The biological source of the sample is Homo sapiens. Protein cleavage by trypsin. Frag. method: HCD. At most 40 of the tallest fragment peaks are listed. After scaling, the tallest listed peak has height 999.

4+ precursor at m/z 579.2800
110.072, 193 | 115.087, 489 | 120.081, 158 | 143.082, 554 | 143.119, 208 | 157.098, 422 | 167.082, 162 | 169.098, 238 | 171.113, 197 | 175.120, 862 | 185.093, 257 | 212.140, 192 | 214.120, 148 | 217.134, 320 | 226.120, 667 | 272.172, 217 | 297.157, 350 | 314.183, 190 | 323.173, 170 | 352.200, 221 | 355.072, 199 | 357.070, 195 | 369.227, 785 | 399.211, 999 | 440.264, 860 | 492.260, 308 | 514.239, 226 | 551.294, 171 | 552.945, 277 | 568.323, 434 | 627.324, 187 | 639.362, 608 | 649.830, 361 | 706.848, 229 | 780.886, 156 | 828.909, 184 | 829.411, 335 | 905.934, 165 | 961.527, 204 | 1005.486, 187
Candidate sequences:
1) (carb)-AAAPQAWAGPMEEPPQAQAPPR (prob. 90%)
Modifications: carbamylation on the N-terminus
Formula: C101H152N30O31S
Monoisotopic mass: 2313.0960 Da
Mass error: -2.2 ppm
Matched intensity: 42%
Cleavages seen: 7 of 21
Protein match: Drebrin (DBN1, Q16643)
Species: Homo sapiens
Observed mass: 2313.091 Da
Order taken from the database: A1-E13, P14-Q16
Peak assignments:
y1	175.12
int(AGP)	226.12
y2	272.17
int(APQ)	297.16
int(PPQ)	323.17
y3-17	352.20
y3	369.23
y4	440.26
y5-17	551.29
y5	568.32
y6	639.36
y9	961.53